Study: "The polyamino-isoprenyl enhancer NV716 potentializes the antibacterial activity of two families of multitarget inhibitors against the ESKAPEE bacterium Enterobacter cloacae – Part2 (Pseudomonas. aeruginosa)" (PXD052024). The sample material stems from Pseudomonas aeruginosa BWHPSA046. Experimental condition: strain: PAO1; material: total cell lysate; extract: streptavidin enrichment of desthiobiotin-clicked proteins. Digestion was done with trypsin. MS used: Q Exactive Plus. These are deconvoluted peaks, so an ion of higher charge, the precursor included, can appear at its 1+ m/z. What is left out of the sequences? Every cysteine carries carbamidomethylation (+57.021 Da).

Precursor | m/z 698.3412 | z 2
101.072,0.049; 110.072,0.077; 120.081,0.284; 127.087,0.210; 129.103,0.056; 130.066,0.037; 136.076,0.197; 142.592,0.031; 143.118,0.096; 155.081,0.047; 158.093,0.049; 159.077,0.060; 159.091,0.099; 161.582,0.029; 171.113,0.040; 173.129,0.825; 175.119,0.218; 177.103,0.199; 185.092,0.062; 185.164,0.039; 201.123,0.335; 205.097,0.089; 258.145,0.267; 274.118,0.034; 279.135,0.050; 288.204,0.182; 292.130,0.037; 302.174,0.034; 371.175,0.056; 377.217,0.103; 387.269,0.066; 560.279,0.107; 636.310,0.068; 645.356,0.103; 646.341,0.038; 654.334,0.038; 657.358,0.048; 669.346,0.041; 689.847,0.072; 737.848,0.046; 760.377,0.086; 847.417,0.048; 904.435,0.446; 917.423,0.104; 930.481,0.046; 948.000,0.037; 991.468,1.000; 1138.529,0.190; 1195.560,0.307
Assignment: SLGFSGSDEEVIR 0.99
Chemical formula: C59H94N16O23
Theoretical neutral mass: 1394.6678 Da
Precursor error: +0.1 ppm
Share of listed intensity explained: 72%
From protein: N-succinylarginine dihydrolase (astB, O50175)
Location: 75-87
Order taken from the database: S1-L2
Fragment assignments:
mz,ion
175.119,y1 +R
288.204,y2 +I
387.269,y3 +V
645.356,y5 +EE
760.377,y6 +D
847.417,y7 +S
904.435,y8 +G
991.468,y9 +S
1138.529,y10 +F
1195.560,y11 +G
201.123,b2 +SL
258.145,b3 +G
158.093,y1-NH3
173.129,a2
143.118,int(LG-CO)
171.113,int(LG)
177.103,int(GF-CO)
205.097,int(GF)
274.118,int(GFS-H2O)
292.130,int(GFS)
120.081,Imm-F